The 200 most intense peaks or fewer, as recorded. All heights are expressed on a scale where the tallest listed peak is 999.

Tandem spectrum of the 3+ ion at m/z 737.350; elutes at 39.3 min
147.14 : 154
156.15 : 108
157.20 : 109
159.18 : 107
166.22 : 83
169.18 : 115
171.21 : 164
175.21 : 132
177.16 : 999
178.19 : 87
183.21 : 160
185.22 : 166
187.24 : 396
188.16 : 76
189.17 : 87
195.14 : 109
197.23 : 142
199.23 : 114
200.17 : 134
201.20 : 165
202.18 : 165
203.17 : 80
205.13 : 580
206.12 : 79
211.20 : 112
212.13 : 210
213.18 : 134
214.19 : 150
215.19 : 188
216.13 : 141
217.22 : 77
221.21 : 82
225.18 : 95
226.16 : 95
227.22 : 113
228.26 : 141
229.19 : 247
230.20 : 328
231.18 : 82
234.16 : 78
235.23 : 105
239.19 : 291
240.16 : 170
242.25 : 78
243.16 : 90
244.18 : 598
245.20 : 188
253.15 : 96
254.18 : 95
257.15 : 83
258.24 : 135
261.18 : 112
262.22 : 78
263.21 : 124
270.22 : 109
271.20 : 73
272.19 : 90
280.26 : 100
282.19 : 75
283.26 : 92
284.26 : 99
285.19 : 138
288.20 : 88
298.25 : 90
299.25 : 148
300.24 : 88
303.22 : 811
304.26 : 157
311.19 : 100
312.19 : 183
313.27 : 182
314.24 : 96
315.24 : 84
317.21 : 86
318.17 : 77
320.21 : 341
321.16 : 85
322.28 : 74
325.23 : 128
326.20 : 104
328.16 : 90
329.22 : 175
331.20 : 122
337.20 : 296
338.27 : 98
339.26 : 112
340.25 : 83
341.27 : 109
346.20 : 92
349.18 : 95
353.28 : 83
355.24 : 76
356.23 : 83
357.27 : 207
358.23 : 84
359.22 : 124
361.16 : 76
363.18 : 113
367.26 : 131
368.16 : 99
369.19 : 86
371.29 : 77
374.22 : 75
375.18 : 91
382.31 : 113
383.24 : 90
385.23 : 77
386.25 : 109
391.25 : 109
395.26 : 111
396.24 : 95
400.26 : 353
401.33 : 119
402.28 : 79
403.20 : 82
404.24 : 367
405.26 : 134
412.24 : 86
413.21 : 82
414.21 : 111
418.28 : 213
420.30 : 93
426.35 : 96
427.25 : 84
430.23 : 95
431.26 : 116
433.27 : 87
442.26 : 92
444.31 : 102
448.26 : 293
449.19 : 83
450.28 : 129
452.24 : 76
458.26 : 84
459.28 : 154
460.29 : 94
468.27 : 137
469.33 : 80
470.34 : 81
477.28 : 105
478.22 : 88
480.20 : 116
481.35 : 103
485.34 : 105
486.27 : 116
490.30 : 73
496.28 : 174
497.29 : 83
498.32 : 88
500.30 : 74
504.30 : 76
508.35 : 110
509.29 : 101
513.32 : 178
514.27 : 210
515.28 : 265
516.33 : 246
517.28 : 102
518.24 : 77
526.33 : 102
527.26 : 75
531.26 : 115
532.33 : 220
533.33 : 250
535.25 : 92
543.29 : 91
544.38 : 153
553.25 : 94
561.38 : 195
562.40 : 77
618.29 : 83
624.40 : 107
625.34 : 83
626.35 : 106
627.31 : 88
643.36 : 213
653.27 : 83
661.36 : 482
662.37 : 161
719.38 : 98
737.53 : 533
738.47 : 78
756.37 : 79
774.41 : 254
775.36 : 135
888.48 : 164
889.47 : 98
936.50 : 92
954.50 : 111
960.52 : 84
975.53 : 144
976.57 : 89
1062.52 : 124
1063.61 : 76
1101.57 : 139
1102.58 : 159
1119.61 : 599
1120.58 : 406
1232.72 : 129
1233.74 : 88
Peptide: GFDQISTQTIGSSNIEQTHF, 99%
Modified residues: none | Molecular formula: C95H144N26O35 | Monoisotopic mass: 2209.0287 Da | Matched intensity: 29% | Backbone bonds with an ion: 15 of 19 | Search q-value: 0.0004 | Measured neutral mass: 2209.028 Da | Cleavage: one end was not made by the enzyme | Order taken from the database: G1-F2, S6-T9
Fragment assignments: 166.22: y1+ | 177.16: a2+ | 187.24: b2-H2O+ | 205.13: b2+ | 303.22: y2+ | 320.21: b3+ | 404.24: y3+ | 405.26: y3+ isotope | 431.26: b4-NH3+ | 448.26: b4+ | 449.19: b4+ isotope | 532.33: y4+ | 543.29: b5-H2O+ | 561.38: b5+ | 562.40: b5+ isotope | 643.36: y5-H2O+ | 661.36: y5+ | 662.37: y5+ isotope | 756.37: y6-H2O+ | 774.41: y6+ | 775.36: y6+ isotope | 888.48: y7+ | 889.47: y7+ isotope | 954.50: b18++ | 960.52: b9-H2O+ | 975.53: y8+ | 976.57: y8+ isotope | 1062.52: y9+ | 1063.61: y9+ isotope | 1119.61: y10+ | 1120.58: y10+ isotope | 1232.72: y11+ | 1233.74: y11+ isotope

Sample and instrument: The specimen is from Apis mellifera. Sample conditions: material: hemocytes; extract: cell-surface tryptic shaving peptides. The protein sample was treated with trypsin for digestion. Instrument: Orbitrap Exploris 240 (fragmentation by HCD). Fragments were measured at unit resolution, so match them within 0.5 m/z.